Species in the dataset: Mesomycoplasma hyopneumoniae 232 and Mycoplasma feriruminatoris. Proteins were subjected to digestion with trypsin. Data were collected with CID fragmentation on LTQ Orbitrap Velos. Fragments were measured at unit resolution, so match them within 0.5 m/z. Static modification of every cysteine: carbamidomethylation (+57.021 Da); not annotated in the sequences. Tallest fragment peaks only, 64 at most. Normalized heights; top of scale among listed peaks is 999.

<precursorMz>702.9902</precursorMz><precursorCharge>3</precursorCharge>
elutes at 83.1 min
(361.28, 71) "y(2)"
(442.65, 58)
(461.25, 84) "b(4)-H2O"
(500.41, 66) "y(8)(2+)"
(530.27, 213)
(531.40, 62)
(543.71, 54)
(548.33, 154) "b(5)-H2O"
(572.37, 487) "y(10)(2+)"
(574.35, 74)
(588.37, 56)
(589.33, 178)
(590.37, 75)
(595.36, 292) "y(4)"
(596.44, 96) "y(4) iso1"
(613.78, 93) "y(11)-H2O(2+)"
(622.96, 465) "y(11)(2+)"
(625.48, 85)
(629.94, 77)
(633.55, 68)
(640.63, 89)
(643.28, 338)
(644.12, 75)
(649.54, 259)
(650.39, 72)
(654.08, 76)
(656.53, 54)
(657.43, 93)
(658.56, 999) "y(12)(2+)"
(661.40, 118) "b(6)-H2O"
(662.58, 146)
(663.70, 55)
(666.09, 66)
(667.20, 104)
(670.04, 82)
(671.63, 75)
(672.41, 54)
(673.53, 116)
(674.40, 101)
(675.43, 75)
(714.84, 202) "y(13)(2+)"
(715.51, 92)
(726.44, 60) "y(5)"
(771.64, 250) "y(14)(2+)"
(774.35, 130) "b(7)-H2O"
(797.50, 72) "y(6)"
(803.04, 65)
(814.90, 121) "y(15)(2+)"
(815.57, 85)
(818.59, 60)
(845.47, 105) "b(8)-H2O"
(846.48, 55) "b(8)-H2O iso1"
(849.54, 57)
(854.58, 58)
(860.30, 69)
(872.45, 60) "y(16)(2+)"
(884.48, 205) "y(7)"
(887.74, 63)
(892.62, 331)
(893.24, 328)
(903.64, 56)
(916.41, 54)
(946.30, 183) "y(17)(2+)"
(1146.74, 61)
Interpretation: ESFDSIIATGSN[Deamidated]SAMPHWR, probability 98%
Modifications: deamidation on N12 | Theoretical neutral mass: 2105.9477 Da | Precursor error: +0.5 ppm | Matched intensity: 50% | Bonds covered: 14 of 18 | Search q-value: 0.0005 | From protein: Xaa-pro aminopeptidase (pepP, Q5ZZM7) | Taxon: Mesomycoplasma hyopneumoniae